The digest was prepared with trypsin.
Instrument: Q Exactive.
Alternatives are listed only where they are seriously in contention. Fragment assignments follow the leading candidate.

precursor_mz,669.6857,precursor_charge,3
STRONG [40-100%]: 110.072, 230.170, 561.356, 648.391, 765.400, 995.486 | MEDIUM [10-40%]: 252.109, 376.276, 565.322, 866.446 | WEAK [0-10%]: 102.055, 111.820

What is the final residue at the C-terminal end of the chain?
Lysine (K).

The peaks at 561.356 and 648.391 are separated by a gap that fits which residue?
It works out to 87.035, which fits serine (S) (residue mass 87.032).

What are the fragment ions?
376.276 [y1+], 561.356 [y3+], 648.391 [y4+], 565.322 [b3+], 765.400 [b5+], 866.446 [b6+], 995.486 [b7+], 252.109 [internal NH], 102.055 [imm. E], 110.072 [imm. H], 230.170 [whole tag]

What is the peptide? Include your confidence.
(tmt)-FTSAETEINHSGQK(tmt)
Chance of being right: 99%
Other possibilities: none found

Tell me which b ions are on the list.
b3, b5, b6 and b7.

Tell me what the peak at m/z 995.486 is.
What appears at m/z 995.486 is b7+, namely the first 7 residues (FTSAETE), charge 1+.

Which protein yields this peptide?
Asialoglycoprotein receptor-like 1 isoform X1 (asgrl1, A0AC58G5M3), residues 33 to 46.

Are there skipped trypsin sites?
No.